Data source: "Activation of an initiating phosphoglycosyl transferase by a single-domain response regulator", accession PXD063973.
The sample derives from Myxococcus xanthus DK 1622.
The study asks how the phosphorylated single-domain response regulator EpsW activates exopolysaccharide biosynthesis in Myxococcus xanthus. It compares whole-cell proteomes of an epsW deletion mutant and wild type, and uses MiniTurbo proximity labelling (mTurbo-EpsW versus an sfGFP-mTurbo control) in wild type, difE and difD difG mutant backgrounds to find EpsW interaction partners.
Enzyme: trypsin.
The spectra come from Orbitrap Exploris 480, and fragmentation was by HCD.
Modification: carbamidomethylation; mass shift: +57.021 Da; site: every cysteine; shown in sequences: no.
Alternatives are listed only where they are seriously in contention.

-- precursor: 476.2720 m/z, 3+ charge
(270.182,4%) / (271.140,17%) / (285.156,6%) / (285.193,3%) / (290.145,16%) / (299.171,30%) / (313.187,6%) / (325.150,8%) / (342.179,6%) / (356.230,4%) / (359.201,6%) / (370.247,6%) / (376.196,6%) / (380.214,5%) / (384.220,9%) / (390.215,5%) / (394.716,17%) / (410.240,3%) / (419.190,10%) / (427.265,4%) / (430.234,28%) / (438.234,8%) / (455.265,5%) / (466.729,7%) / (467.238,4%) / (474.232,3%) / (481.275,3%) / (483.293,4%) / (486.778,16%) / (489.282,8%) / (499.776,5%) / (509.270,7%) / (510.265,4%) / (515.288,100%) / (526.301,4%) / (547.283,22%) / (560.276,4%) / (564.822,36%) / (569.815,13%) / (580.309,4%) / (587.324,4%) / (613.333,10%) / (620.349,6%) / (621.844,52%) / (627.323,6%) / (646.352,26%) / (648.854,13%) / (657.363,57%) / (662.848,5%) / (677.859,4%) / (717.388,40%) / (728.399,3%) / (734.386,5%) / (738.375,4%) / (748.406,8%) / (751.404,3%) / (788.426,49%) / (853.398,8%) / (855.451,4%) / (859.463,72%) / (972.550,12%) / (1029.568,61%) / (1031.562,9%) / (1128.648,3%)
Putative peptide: IANVGLAAAVKEDR
Confidence: 99%
PTMs: none
Formula: C61H107N19O20
Calculated monoisotopic mass: 1425.7940 Da
Explained intensity: 80%
Backbone bonds with an ion: 12 of 13
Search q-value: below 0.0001
Source protein: Alanine dehydrogenase (ald, Q1D4V2)
Protein positions: 325-338
Organism: Myxococcus xanthus
Measured neutral mass: 1425.794 Da
Order taken from the database: D13-R14
Peak identities: [(270.182, "int(VGL)"), (271.140, "int(NVG)"), (285.156, "int(ANV)"), (290.145, "y2"), (299.171, "b3"), (313.187, "int(GLAA)"), (342.179, "int(ANVG)"), (359.201, "y6^2"), (370.247, "int(AAVK)"), (394.716, "y7^2"), (419.190, "y3"), (427.265, "a5"), (430.234, "y8^2"), (438.234, "b5-NH3"), (455.265, "b5"), (486.778, "y9^2"), (515.288, "y10^2"), (547.283, "y4"), (564.822, "y11^2"), (613.333, "y12-NH3^2"), (621.844, "y12^2"), (646.352, "y5"), (648.854, "y13-NH3^2"), (657.363, "y13^2"), (717.388, "y6"), (788.426, "y7"), (859.463, "y8"), (972.550, "y9"), (1029.568, "y10")]